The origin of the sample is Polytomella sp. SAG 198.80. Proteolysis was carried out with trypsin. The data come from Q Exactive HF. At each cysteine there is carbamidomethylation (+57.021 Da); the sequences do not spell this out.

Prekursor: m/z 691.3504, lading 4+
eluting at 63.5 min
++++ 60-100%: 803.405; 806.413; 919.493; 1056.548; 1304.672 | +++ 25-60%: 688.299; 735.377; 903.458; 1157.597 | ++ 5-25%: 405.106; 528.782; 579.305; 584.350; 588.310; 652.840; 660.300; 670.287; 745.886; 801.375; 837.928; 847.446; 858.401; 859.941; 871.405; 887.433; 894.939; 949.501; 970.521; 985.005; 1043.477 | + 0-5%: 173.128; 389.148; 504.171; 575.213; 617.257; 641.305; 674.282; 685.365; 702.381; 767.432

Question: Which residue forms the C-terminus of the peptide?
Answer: It is arginine (R).

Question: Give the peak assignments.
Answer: 389.148 is int LDC | 405.106 is int DCE | 504.171 is int DCEV | 528.782 is y9++ | 579.305 is y10++ | 588.310 is y5 | 652.840 is y11++ | 660.300 is a6 | 670.287 is b6-H2O | 688.299 is b6 | 702.381 is y12++ | 735.377 is y6 | 745.886 is y13++ | 801.375 is b7 | 803.405 is y14++ | 806.413 is y7 | 858.401 is b8 | 859.941 is y15++ | 894.939 is y16-NH3++ | 903.458 is y16++ | 919.493 is y8 | 1056.548 is y9 | 1157.597 is b11 | 1304.672 is y11

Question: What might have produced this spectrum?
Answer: ALDCEVIGVSIDSVFTHLAFSQTPR
ID confidence: almost certain
Close rivals: -

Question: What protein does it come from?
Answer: Peroxiredoxin (PPAR00522_LOCUS22015, A0A7S0YR55, Polytomella parva), residues 65 to 89.

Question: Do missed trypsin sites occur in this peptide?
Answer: None were missed.